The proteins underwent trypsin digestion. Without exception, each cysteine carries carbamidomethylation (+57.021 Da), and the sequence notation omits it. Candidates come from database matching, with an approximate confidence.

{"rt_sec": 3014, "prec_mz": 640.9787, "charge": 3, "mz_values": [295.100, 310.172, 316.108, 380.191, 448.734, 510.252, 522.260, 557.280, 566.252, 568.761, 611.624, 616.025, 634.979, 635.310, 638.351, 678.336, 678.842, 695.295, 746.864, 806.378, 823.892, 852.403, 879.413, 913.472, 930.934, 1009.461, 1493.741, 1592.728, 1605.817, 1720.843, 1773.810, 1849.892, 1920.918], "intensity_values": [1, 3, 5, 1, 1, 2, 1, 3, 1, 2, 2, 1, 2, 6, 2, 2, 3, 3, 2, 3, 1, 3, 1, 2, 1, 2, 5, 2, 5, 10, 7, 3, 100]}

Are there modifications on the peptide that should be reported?
No, none to report.

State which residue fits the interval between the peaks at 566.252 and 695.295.
The peaks are 129.043 apart, matching glutamate (E) with residue mass 129.043.

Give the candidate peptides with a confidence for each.
#1 AEDLHELAEQFKAEYK - confident

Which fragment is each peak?
parent (1920.918); y14 (1720.843); parent-NH3(3+) (635.310); b3 (316.108); y13 (1605.817); y15 (1849.892); b14(2+) (806.378); y11(2+)+i (678.842); b6 (695.295); y2 (310.172); y14-NH3(2+) (852.403); y9(2+) (557.280); y12(2+) (746.864); y11(2+) (678.336); y5 (638.351); parent-H2O(3+) (634.979); y7 (913.472); b10(2+) (568.761); y4 (510.252); b8 (879.413); LHE internal (380.191); b5 (566.252)

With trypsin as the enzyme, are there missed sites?
Yes, 1: after K12.

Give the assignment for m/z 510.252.
m/z 510.252: y4, the last 4 residues (AEYK), charge 1+.

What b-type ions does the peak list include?
b3, b5, b6, b8, b10 and b14.